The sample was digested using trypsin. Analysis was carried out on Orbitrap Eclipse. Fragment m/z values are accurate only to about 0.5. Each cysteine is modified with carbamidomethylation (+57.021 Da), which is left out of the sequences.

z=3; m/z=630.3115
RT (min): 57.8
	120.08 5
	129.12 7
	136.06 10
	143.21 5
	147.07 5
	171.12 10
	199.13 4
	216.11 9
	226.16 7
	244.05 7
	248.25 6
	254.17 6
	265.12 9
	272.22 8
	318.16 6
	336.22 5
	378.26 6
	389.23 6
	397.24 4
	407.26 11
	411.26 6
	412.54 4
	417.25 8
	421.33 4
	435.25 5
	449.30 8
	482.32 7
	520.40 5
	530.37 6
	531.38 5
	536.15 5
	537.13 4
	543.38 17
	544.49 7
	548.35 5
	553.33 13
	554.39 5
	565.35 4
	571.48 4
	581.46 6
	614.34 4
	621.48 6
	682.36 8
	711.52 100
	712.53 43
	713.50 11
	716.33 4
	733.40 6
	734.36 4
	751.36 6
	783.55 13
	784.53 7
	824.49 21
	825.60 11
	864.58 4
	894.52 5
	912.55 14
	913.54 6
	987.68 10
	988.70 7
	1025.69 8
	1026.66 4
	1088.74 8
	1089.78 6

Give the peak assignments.
147.07 is y1 +K | 248.25 is y2 +T | 411.26 is y3 +Y | 482.32 is y4 +A | 553.33 is y5 +A | 682.36 is y6 +E | 783.55 is y7 +T | 912.55 is y8 +E | 1025.69 is y9 +L | 244.05 is b2 +NE | 407.26 is b3 +Y | 751.36 is b6 +DKT | 864.58 is b7 +I | 226.16 is b2-18 | 389.23 is b3-18 | 216.11 is a2 | 136.06 is immonium Y | 554.39 is y5 iso1 | 784.53 is y7 iso1 | 913.54 is y8 iso1 | 1026.66 is y9 iso1

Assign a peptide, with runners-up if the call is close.
1) NEYDKTILETEAAYTK (confidence 0.99)

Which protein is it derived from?
Sjoegren syndrome nuclear autoantigen 1 family protein (TGME49_295450, A0A125YRV3), residues 70 to 85.

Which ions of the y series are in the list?
y1, y2, y3, y4, y5, y6, y7, y8 and y9.